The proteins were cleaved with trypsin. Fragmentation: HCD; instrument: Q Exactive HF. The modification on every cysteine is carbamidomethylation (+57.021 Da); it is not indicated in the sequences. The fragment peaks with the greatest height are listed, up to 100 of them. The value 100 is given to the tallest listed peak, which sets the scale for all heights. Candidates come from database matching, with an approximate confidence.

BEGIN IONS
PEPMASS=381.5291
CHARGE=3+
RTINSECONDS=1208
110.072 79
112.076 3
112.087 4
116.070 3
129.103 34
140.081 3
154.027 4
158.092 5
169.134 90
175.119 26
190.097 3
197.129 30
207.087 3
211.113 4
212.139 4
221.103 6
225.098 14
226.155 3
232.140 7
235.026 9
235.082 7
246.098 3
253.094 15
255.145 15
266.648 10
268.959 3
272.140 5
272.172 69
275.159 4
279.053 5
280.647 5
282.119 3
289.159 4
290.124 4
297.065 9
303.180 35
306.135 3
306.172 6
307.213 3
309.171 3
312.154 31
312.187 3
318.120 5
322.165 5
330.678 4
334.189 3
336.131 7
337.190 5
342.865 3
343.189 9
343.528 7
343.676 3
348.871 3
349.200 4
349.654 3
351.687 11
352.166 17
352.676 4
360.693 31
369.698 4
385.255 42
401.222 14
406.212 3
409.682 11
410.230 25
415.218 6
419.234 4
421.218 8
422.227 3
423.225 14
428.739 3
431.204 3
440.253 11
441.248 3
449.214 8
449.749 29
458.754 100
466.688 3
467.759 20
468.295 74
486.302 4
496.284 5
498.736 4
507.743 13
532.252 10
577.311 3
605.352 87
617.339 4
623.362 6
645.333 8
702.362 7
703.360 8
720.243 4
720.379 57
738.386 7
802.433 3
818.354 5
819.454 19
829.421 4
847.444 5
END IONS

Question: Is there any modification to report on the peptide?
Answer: Yes, it bears phosphorylation on T6.

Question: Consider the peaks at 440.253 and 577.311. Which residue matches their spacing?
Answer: Delta = 137.058; match: histidine (H) (residue mass 137.059).

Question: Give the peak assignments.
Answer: 175.119 -> y1, 272.172 -> y2, 385.255 -> y3, 352.166 -> y5^2+, 818.354 -> y6, 409.682 -> y6^2+, 507.743 -> y8^2+, 226.155 -> b2, 440.253 -> b4, 577.311 -> b5, 289.159 -> b5^2+, 158.092 -> y1-NH3, 255.145 -> y2-NH3, 468.295 -> y4-H3PO4, 605.352 -> y5-H3PO4, 303.180 -> y5-H3PO4^2+, 720.379 -> y6-H3PO4, 360.693 -> y6-H3PO4^2+, 819.454 -> y7-H3PO4, 410.230 -> y7-H3PO4^2+, 458.754 -> y8-H3PO4^2+, 498.736 -> y8-H2O^2+, 307.213 -> b3-H2O, 423.225 -> b4-NH3, 280.647 -> b5-NH3^2+, 330.678 -> b6-H3PO4^2+, 348.871 -> prec-H3PO4^3+, 169.134 -> int PV-CO, 197.129 -> int PV, 225.098 -> int DH-CO, 253.094 -> int DH, 312.154 -> int PVD, 449.214 -> int PVDH, 110.072 -> imm. H, 112.087 -> imm. R-NH3

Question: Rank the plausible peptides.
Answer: KPVDHT(+79.97)LPR
ID confidence: very strong, 99%
Could also be: -

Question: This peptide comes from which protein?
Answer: Receptor-like cytoplasmic kinase 1 (CARK1, Q9LUT0), residues 274 to 282 (not unique: other genes encoding it, 3).

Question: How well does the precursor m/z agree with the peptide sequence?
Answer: The m/z should be 381.5288 in theory, so the error is +0.8 ppm.

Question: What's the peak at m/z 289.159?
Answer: The m/z 289.159 peak is b5^2+, meaning the first 5 residues (KPVDH), charge 2+.

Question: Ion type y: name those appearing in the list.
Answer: y1, y2, y3, y5, y6 and y8.